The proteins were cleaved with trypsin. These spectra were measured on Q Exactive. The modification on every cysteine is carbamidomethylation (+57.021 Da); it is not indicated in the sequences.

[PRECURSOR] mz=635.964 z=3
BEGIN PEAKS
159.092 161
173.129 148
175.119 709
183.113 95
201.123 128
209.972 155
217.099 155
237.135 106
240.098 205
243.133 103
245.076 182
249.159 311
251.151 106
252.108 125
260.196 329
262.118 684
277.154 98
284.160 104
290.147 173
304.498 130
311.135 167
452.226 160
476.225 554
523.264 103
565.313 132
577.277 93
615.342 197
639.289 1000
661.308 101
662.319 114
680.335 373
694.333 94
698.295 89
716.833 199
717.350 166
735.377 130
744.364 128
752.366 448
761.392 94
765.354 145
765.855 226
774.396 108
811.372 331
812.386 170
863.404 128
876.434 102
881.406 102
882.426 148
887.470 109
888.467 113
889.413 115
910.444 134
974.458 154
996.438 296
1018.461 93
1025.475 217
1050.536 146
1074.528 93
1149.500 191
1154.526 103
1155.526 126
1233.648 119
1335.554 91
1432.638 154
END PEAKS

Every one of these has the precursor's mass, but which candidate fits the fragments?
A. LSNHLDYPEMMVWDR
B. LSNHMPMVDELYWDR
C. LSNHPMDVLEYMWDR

Candidate B: LSNHMPMVDELYWDR.

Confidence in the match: 90%
Interpreted peaks: 639.289 -> y4, 175.119 -> y1, 476.225 -> y3, 752.366 -> y5, 811.372 -> b7, 996.438 -> y7, 290.147 -> y2, 159.092 -> imm. W, 452.226 -> b4, 173.129 -> a2, 910.444 -> b8, 863.404 -> y6-H2O, 201.123 -> b2, 662.319 -> b6-H2O, 881.406 -> y6, 183.113 -> b2-H2O